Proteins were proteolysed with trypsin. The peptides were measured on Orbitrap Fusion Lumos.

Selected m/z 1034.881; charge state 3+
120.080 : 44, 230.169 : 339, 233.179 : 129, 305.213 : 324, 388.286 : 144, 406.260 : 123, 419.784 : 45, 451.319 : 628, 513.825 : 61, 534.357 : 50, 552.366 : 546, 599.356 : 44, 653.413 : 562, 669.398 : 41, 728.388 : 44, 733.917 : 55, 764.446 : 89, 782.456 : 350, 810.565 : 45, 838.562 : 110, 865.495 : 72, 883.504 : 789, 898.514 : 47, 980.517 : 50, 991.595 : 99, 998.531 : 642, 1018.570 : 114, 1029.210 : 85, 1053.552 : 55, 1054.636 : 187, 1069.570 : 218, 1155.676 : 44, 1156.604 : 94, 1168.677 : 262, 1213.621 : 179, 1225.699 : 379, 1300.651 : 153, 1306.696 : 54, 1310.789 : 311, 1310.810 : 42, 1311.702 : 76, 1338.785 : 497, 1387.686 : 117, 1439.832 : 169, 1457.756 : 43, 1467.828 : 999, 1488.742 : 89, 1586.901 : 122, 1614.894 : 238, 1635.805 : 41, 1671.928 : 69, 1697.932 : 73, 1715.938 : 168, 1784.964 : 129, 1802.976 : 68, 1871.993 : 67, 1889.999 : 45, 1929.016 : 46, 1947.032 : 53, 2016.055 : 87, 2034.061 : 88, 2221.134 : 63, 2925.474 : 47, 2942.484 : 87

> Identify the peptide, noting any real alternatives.
#1 [TMTpro]-TK[TMTpro]SENGLEFTSSGSAN[Deamidated]TETTK[TMTpro] (confidence 99%)

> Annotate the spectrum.
imm(F) (120.08) | tag ion (305.21) | b1 (406.26) | b2++ (419.78) | y1 (451.32) | y2-H2O (534.36) | y2 (552.37) | y3 (653.41) | y4-H2O (764.45) | y4 (782.46) | a2 (810.57) | b2 (838.56) | y5-H2O (865.50) | y5 (883.50) | y6-H2O (980.52) | y6 (998.53) | parent-NH3+++ (1029.21) | b4 (1054.64) | y7 (1069.57) | y8 (1156.60) | b5 (1168.68) | y9 (1213.62) | b6 (1225.70) | y10 (1300.65) | a7 (1310.79) | b7 (1338.79) | y11 (1387.69) | a8 (1439.83) | b8 (1467.83) | y12 (1488.74) | a9 (1586.90) | b9 (1614.89) | y13 (1635.81) | b10-H2O (1697.93) | b10 (1715.94) | b11-H2O (1784.96) | b11 (1802.98) | b12-H2O (1871.99) | b12 (1890.00) | b13-H2O (1929.02) | b13 (1947.03) | b14-H2O (2016.06) | b14 (2034.06)